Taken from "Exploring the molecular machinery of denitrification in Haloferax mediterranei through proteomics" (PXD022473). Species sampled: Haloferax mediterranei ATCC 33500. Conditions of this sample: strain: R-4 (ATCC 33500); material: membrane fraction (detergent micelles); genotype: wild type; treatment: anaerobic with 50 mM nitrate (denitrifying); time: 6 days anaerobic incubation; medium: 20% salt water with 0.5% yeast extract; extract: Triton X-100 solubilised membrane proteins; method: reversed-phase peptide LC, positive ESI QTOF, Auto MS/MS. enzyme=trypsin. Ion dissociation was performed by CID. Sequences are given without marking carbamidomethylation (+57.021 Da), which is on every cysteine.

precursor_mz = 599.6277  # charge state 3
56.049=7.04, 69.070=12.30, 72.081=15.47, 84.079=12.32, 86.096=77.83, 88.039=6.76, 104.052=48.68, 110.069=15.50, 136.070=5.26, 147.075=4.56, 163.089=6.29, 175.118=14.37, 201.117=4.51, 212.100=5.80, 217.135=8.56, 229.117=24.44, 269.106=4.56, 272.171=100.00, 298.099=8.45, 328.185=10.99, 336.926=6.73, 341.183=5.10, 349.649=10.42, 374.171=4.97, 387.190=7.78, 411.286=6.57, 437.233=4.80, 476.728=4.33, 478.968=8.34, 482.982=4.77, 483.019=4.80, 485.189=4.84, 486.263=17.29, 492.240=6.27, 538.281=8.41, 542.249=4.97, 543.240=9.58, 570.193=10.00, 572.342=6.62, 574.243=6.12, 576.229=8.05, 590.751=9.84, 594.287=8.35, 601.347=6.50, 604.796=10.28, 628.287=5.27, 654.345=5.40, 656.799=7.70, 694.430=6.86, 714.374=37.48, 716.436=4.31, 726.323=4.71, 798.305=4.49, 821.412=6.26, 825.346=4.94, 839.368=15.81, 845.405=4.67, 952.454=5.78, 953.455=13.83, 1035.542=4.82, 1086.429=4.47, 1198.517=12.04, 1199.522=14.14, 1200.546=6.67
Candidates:
* LGVMHDGELMDIVDPR [0.99]
Chemical formula: C76H125N21O25S2
Theoretical neutral mass: 1795.8597 Da
Mass error: +0.9 ppm
Share of listed intensity explained: 61%
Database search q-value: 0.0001
From protein: ABC transporter ATP-binding protein (rbsA, I3R4M4)
Residues: 473-488
Neutral mass: 1795.861 Da
What each peak is:
ion	m/z
y2	272.171
L/I immonium	86.096
M immonium	104.052
y6	714.374
int. DI	229.117
y4	486.263
b8	839.368
H immonium	110.069
V immonium	72.081
y1	175.118
b11 isotope	1199.522
b11	1198.517
int. DIV	328.185
b11-H2O^2	590.751
b5	538.281
D immonium	88.039
b9	952.454
b10^2	542.249
int. ELM	374.171
y7	845.405
int. MH	269.106
b9^2	476.728